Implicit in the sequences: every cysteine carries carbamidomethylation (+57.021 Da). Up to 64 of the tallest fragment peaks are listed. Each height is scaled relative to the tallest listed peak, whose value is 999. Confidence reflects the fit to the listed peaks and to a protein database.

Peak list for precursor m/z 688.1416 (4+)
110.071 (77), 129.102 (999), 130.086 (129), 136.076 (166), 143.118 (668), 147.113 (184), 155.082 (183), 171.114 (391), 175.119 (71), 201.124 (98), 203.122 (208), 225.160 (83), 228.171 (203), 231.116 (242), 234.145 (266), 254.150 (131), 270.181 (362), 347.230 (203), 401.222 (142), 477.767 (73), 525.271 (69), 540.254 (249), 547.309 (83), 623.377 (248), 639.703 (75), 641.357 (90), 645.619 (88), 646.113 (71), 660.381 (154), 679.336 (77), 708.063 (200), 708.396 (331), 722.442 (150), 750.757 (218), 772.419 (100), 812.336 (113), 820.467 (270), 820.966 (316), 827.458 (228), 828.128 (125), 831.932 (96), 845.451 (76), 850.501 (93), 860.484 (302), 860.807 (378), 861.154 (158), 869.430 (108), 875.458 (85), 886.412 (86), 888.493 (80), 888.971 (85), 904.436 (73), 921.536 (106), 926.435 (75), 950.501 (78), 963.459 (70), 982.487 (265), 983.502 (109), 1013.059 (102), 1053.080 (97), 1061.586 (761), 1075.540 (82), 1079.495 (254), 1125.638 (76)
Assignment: GLVMVKPGSIQPHQKVEAQVYILSK
Confidence: 99%
Molecular formula: C125H209N33O34S
Theoretical neutral mass: 2748.5360 Da
Mass error: +0.5 ppm
Explained intensity: 69%
Backbone bonds with an ion: 14 of 24
Taxon: Mus musculus
Residues the ladder does not order: G1-L2, G8-Q11, P12-E17, Y21-I22
Fragment annotation:
- 110.071: Imm-H
- 129.102: y1-H2O
- 130.086: y1-NH3
- 136.076: Imm-Y
- 143.118: a2
- 147.113: y1
- 155.082: internal-PG
- 171.114: b2
- 201.124: internal-SI
- 203.122: internal-VM-CO
- 228.171: internal-VK
- 231.116: internal-VM
- 234.145: y2
- 270.181: b3
- 347.230: y3
- 401.222: b4
- 547.309: y14³⁺
- 623.377: y5
- 645.619: y23⁴⁺
- 708.063: y19³⁺
- 708.396: y19³⁺ M+1
- 722.442: y6
- 750.757: y20³⁺
- 820.467: y14²⁺
- 820.966: y14²⁺ M+1
- 827.458: y22³⁺
- 850.501: y7
- 860.484: y23³⁺
- 921.536: y8
- 1013.059: y18²⁺
- 1053.080: y19-NH3²⁺
- 1061.586: y19²⁺
- 1125.638: y20²⁺

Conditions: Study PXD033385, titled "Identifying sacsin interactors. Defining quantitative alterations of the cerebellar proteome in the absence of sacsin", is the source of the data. Species in the dataset: Homo sapiens and Mus musculus. The sample: strain: C57BL/6; material: cerebellum; genotype: Sacs knockout; extract: whole tissue lysate (8 M urea); method: Orbitrap Exploris 480. Proteolytic enzyme: trypsin. Which fragmentation method? HCD.